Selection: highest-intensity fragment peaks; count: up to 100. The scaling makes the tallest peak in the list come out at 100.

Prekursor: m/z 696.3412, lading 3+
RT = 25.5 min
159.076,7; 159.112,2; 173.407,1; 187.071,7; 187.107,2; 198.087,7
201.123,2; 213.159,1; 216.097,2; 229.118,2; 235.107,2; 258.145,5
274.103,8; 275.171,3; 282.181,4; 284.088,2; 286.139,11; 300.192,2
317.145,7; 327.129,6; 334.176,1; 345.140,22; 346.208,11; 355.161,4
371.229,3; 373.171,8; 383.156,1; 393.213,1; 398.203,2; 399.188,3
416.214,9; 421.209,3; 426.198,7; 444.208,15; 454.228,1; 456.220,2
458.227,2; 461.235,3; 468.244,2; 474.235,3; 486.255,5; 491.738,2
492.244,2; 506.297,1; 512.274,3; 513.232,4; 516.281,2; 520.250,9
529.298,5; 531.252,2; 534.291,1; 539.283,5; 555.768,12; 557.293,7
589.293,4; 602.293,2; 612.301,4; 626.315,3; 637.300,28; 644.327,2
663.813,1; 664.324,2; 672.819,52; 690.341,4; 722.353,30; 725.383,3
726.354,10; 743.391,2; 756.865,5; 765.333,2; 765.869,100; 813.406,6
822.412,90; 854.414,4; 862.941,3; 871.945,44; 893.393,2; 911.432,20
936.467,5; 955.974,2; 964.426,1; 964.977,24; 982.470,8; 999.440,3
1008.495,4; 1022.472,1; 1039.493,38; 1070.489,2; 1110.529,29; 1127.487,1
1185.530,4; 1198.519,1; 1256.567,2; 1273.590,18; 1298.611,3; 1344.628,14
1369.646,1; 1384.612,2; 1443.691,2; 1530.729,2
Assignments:
m/z 275.17: y3
m/z 346.21: y4
m/z 461.24: y5
m/z 589.29: y6
m/z 726.35: y7
m/z 854.41: y8
m/z 911.43: y9
m/z 456.22: y9(2+)
m/z 982.47: y10
m/z 491.74: y10(2+)
m/z 1039.49: y11
m/z 520.25: y11(2+)
m/z 1110.53: y12
m/z 555.77: y12(2+)
m/z 1273.59: y13
m/z 637.30: y13(2+)
m/z 1344.63: y14
m/z 672.82: y14(2+)
m/z 1443.69: y15
m/z 722.35: y15(2+)
m/z 1530.73: y16
m/z 765.87: y16(2+)
m/z 822.41: y17(2+)
m/z 871.95: y18(2+)
m/z 936.47: y19(2+)
m/z 964.98: y20(2+)
m/z 1008.50: y21(2+)
m/z 159.08: b2
m/z 216.10: b3
m/z 345.14: b4
m/z 444.21: b5
m/z 557.29: b6
m/z 644.33: b7
m/z 743.39: b8
m/z 201.12: y2-NH3
m/z 258.15: y3-NH3
m/z 1022.47: y11-NH3
m/z 1256.57: y13-NH3
m/z 663.81: y14-H2O(2+)
m/z 756.87: y16-H2O(2+)
m/z 813.41: y17-H2O(2+)
m/z 862.94: y18-H2O(2+)
m/z 955.97: y20-H2O(2+)
m/z 198.09: b3-H2O
m/z 327.13: b4-H2O
m/z 426.20: b5-H2O
m/z 539.28: b6-H2O
m/z 626.32: b7-H2O
m/z 725.38: b8-H2O
m/z 317.15: a4
m/z 416.21: a5
m/z 529.30: a6
m/z 690.34: parent-H2O(3+)
m/z 159.11: int(SV-CO)
m/z 187.07: int(GE)
m/z 187.11: int(SV)
m/z 213.16: int(VL)
m/z 229.12: int(EV)
m/z 235.11: int(AY)
m/z 274.10: int(SGE)
m/z 282.18: int(VLS-H2O)
m/z 286.14: int(GEV)
m/z 300.19: int(VLS)
m/z 334.18: int(VAY)
m/z 371.23: int(LSVA)
m/z 373.17: int(SGEV)
m/z 421.21: int(SVAY)
ID: ASGEVLSVAYAGAGQHQDAGAK (firm, 99%)
Formula: C88H139N27O32
Calculated mass: 2086.0079 Da
Explained intensity: 91%
Bonds covered: 19 of 21
From protein: FeS cluster assembly protein SufB (sufB, A0A0D8FY05)
Organism: Ferrimicrobium acidiphilum
Neutral mass: 2086.002 Da
Residues whose order the peaks leave open: G20-K22

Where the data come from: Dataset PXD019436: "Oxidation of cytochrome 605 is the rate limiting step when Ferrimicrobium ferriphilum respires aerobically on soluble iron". Sample species: Ferrimicrobium acidiphilum DSM 19497. Sample conditions: strain: DSM 19497; material: cells. The digestion used trypsin. The peptide ions were fragmented by HCD; the mass spectrometer was Orbitrap Fusion.